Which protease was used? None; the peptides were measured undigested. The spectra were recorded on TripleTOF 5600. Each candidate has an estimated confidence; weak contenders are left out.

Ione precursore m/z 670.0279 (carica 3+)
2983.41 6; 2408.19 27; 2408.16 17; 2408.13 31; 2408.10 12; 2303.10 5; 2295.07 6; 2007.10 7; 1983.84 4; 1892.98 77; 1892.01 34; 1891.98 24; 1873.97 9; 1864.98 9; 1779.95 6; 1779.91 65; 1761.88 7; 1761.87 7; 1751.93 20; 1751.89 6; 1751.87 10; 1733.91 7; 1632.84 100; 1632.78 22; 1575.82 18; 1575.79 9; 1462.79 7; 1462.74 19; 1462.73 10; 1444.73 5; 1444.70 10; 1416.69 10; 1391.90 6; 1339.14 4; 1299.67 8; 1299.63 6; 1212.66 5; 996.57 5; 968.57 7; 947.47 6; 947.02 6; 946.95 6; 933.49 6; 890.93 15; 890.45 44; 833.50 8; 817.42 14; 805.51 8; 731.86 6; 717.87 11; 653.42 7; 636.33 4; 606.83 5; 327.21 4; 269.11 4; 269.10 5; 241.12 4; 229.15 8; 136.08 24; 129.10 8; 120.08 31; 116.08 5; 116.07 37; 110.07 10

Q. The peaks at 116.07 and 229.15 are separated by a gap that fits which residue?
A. Difference 113.08, in line with leucine or isoleucine (L/I) (residue mass 113.08).

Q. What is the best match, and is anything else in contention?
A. LGRKLQHYTDSYLGFLP (0.99)

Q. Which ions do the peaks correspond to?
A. 116.07: y1, 229.15: y2, 327.21: b3, 833.50: b7, 996.57: b8, 1212.66: b10, 606.83: b10^2, 1299.67: b11, 1462.74: b12, 731.86: b12^2, 1575.82: b13, 1632.84: b14, 1779.91: b15, 890.45: b15^2, 1892.98: b16, 947.02: b16^2, 1444.73: b12-H2O, 1761.88: b15-H2O, 805.51: a7, 968.57: a8, 110.07: imm. H, 120.08: imm. F, 136.08: imm. Y